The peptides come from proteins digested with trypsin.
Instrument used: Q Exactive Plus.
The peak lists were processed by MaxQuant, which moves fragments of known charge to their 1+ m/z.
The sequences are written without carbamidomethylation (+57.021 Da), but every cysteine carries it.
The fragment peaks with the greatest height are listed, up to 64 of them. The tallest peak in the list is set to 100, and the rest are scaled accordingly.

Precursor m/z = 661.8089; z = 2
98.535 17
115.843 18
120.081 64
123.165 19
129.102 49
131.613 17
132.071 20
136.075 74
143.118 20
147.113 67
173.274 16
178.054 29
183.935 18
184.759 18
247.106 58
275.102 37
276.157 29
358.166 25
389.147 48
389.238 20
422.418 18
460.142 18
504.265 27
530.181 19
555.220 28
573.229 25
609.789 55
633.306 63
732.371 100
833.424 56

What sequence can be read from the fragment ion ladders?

The uncharged mass of the precursor at m/z 661.8089 (2+) is 1321.603 Da.

y-ion series, C-terminus onward, starting at 19.018 (water plus a proton):
y1 147.113: +128.095 = K
y2 276.157: +129.044 = E
y3 389.238: +113.081 = L/I
y4 504.265: +115.027 = D
y5 633.306: +129.041 = E
y6 732.371: +99.065 = V
y7 833.424: +101.053 = T
MH+ - last y ion: 489.19 = a gap (residues unknown)

From a start of one proton (1.007), the b ions read from the N-terminal end:
b? 275.102: +274.095 = a gap (residues unknown)
b? 389.147: +114.045 = N

Joining the ladders at b 389.147 and y 833.424: 101.05 = T

Result: <274.095>NTTVEDLEK, incomplete where a mass is shown. L is written for L/I.

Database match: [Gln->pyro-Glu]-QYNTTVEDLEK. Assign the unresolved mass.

Gap 274.095 -> [Gln->pyro-Glu]-QY (274.095)
Peptide mass: 1321.604 Da (calculated).

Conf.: 99%
Ion assignments: 129.102 (y1-H2O), 136.075 (Imm-Y), 147.113 (y1), 247.106 (a2), 275.102 (b2), 276.157 (y2), 389.147 (b3), 389.238 (y3), 504.265 (y4), 573.229 (b5-H2O), 633.306 (y5), 732.371 (y6), 833.424 (y7)